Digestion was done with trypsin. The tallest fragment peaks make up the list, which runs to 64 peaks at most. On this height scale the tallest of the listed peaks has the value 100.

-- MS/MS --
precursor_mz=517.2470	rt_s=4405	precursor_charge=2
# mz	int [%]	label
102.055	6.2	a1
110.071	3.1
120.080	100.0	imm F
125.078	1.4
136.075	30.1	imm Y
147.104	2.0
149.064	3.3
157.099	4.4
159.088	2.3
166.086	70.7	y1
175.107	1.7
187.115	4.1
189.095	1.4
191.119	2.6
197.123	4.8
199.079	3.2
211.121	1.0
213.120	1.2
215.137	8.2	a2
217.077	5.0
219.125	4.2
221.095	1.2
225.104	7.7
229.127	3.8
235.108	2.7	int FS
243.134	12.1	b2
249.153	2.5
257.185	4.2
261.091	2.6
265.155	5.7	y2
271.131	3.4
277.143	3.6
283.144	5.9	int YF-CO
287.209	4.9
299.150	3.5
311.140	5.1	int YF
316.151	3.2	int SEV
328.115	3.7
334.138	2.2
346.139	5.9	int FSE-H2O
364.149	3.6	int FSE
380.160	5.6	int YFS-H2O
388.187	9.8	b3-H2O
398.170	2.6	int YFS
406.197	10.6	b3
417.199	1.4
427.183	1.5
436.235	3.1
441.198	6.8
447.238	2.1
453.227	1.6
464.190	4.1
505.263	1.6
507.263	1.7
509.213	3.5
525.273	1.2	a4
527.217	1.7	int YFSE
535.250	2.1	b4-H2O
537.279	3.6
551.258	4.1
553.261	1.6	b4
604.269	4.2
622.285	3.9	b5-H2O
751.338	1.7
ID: ELYFSEVF
Reliability: highly likely, 95%
Monoisotopic mass: 1032.4804 Da; Precursor error: -0.9 ppm; Matched intensity: 70%; Bond coverage: 5 of 7; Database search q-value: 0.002; Cleavage: one end was not made by the enzyme